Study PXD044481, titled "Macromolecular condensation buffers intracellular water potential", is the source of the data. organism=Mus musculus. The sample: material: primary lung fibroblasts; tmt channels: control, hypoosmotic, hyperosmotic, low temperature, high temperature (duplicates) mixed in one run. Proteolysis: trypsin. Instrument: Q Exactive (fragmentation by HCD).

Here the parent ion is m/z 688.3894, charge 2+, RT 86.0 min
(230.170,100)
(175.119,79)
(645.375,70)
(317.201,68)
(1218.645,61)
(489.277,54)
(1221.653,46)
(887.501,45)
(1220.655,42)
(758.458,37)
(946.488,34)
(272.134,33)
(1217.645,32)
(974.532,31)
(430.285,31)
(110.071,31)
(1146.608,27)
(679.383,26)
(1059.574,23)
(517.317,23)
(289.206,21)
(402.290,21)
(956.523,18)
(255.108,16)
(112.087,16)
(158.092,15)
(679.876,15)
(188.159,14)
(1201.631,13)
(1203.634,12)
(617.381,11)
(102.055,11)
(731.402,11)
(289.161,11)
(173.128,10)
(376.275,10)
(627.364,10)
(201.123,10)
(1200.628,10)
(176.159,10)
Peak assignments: {"102.055": "immonium E", "112.087": "immonium R-NH3", "158.092": "y1-NH3", "173.128": "int. IS-CO", "175.119": "y1", "201.123": "int. IS", "230.170": "intact tag", "272.134": "y2-NH3", "289.161": "y2", "289.206": "a1", "317.201": "b1", "402.290": "a2", "430.285": "b2", "489.277": "y4", "517.317": "b3", "617.381": "a4", "627.364": "b4-H2O", "645.375": "b4", "679.383": "p-H2O^2", "679.876": "p-NH3^2", "731.402": "y6", "758.458": "b5", "887.501": "b6", "946.488": "y8", "956.523": "b7-H2O", "974.532": "b7", "1059.574": "y9"}
Matches:
- [TMT6plex]-SISQLESLNR - 99%
Formula: C55[13C]4H103N16[15N]O20
Calculated monoisotopic mass: 1374.7670 Da
Explained intensity: 72%
Cleavages seen: 9 of 9
Organism: Mus musculus